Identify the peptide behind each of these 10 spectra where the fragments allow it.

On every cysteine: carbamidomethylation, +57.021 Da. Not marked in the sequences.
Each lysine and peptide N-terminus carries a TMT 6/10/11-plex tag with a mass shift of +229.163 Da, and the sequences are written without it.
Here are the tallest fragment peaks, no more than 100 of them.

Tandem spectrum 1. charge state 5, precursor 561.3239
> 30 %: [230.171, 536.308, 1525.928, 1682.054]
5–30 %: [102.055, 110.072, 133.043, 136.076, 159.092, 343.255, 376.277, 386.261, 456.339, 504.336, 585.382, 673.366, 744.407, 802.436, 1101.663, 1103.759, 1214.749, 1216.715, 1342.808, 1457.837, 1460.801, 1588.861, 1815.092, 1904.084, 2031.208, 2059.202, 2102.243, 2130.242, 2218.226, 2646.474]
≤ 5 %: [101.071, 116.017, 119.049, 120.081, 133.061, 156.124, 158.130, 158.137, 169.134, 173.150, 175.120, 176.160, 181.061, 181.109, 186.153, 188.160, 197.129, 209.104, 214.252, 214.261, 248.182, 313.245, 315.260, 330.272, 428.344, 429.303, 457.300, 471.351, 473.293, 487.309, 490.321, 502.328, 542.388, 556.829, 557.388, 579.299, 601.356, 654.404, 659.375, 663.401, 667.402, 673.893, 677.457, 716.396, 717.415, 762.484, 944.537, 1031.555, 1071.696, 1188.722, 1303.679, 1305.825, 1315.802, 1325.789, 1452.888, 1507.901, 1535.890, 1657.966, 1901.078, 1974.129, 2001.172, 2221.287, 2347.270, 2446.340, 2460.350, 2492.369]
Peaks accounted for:
y1 376.277
y2 536.308
y3 673.366
y4 744.407
y5 1101.663
y6 1214.749
y7 1342.808
y8 1457.837
y9 1815.092
y10 2001.172
y12 2218.226
y13 2347.270
y14 2460.350
b1 343.255
b2 456.339
b3 585.382
b5 802.436
b8 1460.801
b9 1588.861
b11 2059.202
b12 2130.242
y7-NH3 1325.789
a1 315.260
a2 428.344
a3 557.388
a11 2031.208
a12 2102.243
int(AH-CO) 181.109
int(AH) 209.104
int(KA) 429.303
int(LK) 471.351
int(KD) 473.293
int(LKA) 542.388
int(KDQ) 601.356
int(WKD) 659.375
int(GWKD) 716.396
imm Q 101.071
imm E 102.055
imm H 110.072
imm C(cam) 133.043
imm W 159.092
tag ion 230.171
Candidate sequences: {"LIECGWKDQLKAHCK": 0.99}
PTMs: only the fixed ones; Formula: C114[13C]16H212N28[15N]4O31S2; Cleavages seen: 13 of 14; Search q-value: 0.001; Organism: Homo sapiens

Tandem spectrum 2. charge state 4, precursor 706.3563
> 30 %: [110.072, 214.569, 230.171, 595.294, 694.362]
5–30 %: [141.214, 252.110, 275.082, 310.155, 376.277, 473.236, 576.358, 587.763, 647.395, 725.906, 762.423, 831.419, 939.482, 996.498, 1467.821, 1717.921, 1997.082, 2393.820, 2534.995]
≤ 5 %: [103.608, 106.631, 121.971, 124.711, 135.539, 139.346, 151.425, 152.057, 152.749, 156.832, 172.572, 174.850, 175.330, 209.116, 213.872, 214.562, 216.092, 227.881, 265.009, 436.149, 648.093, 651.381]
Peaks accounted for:
y1 376.277
y3 576.358
y4 647.395
y5 762.423
y9 1467.821
y11 1717.921
y12(2+) 939.482
y13(2+) 996.498
b3 595.294
b4 694.362
b5 831.419
b6(2+) 473.236
y9-NH3(2+) 725.906
b8-H2O(2+) 587.763
int(HN) 252.110
int(NC) 275.082
imm H 110.072
tag ion 230.171
Candidate sequences: {"YSDVHNCSYNYKADAAEK": 0.99}
PTMs: only the fixed ones; Formula: C115[13C]12H191N28[15N]3O39S; Cleavages seen: 10 of 17; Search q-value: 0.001; Organism: Homo sapiens

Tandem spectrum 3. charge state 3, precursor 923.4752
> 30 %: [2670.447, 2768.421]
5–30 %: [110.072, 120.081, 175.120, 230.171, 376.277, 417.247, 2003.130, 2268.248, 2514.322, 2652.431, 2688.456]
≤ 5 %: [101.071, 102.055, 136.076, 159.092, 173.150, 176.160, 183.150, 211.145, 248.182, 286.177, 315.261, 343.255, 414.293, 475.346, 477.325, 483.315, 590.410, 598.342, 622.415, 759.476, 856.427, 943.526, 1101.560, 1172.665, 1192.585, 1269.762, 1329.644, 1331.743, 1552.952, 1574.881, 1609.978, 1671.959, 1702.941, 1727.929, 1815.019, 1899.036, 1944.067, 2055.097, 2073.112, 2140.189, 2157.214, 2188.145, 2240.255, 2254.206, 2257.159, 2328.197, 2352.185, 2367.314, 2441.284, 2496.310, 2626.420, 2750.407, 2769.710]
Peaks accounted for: none
Candidate sequences: no peptide assigned

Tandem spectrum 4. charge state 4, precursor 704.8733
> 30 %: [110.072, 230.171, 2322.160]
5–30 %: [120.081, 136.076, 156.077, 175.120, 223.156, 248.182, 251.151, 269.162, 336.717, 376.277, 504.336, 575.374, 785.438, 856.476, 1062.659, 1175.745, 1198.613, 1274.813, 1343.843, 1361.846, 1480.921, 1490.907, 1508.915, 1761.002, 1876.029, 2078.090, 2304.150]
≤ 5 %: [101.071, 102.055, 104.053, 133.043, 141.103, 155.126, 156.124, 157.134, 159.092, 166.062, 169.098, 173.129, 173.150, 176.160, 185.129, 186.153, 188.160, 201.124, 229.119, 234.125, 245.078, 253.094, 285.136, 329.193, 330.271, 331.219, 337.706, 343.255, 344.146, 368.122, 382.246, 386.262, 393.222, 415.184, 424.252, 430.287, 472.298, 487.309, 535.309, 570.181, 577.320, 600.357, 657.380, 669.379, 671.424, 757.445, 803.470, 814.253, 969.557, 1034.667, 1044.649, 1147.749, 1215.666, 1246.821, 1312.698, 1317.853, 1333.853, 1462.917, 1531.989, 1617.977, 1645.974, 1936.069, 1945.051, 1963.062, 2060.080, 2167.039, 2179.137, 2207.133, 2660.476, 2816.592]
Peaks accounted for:
y2 269.162
y3 382.246
b1 331.219
b2 430.287
b6 1062.659
b7 1175.745
b8 1274.813
b9 1361.846
b10 1508.915
b11 1645.974
b12 1761.002
b13 1876.029
b14 1963.062
b15 2078.090
b16 2207.133
b17 2322.160
y2-H2O 251.151
b6-H2O 1044.649
b9-H2O 1343.843
b10-H2O 1490.907
b14-H2O 1945.051
b15-H2O 2060.080
b17-H2O 2304.150
a6 1034.667
a7 1147.749
a8 1246.821
a9 1333.853
a10 1480.921
a11 1617.977
a16 2179.137
int(DL-CO) 201.124
int(DL) 229.119
int(DE) 245.078
int(HD) 253.094
int(FH) 285.136
int(HDD) 368.122
imm E 102.055
imm H 110.072
imm F 120.081
tag ion 230.171
Candidate sequences: {"TVSSTKLVSFHDDSDEDLLHI": 0.99}
PTMs: only the fixed ones; Formula: C118[13C]8H200N28[15N]2O42; Cleavages seen: 16 of 20; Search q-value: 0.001; Organism: Homo sapiens

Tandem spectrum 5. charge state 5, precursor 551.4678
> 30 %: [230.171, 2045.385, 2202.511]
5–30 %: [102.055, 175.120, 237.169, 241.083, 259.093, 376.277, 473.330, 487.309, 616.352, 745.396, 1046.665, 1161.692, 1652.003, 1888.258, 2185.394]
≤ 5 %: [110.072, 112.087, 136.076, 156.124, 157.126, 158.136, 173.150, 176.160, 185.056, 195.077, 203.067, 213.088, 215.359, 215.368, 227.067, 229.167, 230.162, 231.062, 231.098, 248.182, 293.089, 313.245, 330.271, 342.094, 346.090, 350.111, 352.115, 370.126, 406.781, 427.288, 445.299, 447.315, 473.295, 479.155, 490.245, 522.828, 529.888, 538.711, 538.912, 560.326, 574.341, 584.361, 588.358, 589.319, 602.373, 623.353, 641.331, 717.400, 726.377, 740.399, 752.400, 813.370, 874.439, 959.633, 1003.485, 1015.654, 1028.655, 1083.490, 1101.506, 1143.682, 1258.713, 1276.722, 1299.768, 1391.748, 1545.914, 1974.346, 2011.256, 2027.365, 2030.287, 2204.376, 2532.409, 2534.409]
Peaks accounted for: none
Candidate sequences: no confident match

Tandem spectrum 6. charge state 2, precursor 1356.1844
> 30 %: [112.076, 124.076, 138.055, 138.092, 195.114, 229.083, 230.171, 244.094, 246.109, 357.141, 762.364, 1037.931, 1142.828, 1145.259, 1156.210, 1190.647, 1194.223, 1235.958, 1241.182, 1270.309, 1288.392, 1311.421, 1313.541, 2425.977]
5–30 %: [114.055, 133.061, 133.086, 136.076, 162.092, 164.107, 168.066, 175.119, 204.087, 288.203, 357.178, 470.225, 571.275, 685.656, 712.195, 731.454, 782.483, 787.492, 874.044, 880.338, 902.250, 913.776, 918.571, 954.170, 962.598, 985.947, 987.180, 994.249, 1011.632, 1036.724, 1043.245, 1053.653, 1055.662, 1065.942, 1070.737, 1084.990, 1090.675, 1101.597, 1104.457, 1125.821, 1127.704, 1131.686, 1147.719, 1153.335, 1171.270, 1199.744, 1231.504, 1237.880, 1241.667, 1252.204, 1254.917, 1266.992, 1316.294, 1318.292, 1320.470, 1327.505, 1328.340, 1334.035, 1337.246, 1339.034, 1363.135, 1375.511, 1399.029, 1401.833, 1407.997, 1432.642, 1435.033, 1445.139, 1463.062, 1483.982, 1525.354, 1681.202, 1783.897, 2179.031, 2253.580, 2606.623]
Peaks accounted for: none
Candidate sequences: no reliable match

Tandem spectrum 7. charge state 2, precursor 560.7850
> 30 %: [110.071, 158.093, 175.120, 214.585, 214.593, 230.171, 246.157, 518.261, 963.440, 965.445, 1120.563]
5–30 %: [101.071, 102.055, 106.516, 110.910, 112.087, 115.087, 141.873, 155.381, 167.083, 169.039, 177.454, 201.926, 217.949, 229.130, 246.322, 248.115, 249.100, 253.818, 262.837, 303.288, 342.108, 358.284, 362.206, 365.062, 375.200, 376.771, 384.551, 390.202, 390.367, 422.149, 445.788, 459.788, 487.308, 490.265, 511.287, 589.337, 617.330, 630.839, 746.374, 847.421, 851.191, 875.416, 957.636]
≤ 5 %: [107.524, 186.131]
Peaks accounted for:
y1 175.120
y2 246.157
y3 375.200
b1 390.202
b2 518.261
b3 617.330
b4 746.374
b5 875.416
y1-NH3 158.093
y2-NH3 229.130
a1 362.206
a2 490.265
a3 589.337
a5 847.421
parent 1120.563
imm Q 101.071
imm E 102.055
imm R-NH3 112.087
tag ion 230.171
Candidate sequences: {"CQVEEAR": 0.85, "something unlisted": 0.15}
PTMs: only the fixed ones; Formula: C42[13C]4H78N13[15N]O16S; Cleavages seen: 6 of 6; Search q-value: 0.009; Organism: Homo sapiens

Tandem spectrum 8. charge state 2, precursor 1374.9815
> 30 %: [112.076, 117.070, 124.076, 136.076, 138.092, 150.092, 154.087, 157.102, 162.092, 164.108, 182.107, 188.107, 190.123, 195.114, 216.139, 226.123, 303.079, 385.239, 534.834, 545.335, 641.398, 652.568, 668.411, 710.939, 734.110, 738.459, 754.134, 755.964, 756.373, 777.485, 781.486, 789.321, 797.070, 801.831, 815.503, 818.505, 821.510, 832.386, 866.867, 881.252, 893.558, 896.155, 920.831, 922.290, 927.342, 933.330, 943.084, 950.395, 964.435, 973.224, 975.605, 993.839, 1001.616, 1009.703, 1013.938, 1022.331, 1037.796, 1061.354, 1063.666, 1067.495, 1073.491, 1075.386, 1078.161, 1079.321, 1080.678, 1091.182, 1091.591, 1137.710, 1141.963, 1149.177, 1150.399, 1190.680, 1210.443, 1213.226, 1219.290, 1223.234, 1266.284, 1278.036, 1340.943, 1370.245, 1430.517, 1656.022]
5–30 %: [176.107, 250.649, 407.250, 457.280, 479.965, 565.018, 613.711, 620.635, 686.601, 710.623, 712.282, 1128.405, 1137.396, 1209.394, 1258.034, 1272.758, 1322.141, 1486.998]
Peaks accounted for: none
Candidate sequences: unknown

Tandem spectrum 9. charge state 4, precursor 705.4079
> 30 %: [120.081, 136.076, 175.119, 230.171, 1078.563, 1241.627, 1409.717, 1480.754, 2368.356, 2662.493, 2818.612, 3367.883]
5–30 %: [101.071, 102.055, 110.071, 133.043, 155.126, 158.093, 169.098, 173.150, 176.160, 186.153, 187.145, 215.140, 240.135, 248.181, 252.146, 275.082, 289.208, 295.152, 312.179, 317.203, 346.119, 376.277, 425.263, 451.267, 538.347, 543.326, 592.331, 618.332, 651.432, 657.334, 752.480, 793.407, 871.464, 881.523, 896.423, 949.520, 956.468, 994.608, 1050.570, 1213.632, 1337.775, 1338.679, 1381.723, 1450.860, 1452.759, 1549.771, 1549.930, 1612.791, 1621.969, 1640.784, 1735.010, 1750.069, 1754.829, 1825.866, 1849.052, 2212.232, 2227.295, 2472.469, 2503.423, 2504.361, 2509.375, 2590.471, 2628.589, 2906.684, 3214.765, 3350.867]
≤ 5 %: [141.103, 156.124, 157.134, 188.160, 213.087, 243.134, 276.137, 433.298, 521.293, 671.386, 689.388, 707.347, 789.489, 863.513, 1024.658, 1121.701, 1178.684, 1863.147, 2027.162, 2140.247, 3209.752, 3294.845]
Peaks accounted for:
y1 175.119
y3 451.267
y11 1750.069
y12 1863.147
y16 2227.295
b1 317.203
b3 521.293
b4 592.331
b7 793.407
b8 956.468
b14 2027.162
b15 2140.247
b17 2368.356
y1-NH3 158.093
a1 289.208
parent 2818.612
imm E 102.055
imm F 120.081
imm Y 136.076
tag ion 230.171
Candidate sequences: {"SFGASGGYIGGKKELIDYLR": 0.95}
PTMs: only the fixed ones; Formula: C121[13C]12H211N28[15N]3O35; Cleavages seen: 10 of 19; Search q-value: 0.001; Organism: Homo sapiens

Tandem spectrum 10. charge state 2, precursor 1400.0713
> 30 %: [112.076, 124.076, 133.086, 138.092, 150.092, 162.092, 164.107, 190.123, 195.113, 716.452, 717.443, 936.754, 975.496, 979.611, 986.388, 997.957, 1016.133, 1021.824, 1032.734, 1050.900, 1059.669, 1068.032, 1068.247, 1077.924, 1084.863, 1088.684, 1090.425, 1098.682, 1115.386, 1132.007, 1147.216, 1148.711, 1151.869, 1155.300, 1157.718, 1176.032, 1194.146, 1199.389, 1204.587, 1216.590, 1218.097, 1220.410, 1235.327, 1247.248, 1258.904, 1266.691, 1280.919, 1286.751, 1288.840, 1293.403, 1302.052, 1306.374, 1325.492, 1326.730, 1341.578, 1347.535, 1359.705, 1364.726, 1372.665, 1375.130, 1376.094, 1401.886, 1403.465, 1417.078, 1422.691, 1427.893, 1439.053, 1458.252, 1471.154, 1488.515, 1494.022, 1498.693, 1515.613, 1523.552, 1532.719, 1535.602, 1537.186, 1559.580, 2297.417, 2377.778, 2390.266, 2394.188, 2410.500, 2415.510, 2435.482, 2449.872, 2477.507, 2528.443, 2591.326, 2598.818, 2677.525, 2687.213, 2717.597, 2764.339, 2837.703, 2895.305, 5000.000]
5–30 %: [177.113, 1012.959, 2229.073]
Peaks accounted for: none
Candidate sequences: no peptide assigned

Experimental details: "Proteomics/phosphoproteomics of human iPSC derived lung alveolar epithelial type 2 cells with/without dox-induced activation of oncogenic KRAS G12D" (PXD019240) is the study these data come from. Derived from Homo sapiens. Cleavage enzyme: trypsin. Data acquired on Q Exactive HF-X. Where isotope peaks gave a fragment's charge, it was converted to its singly charged m/z.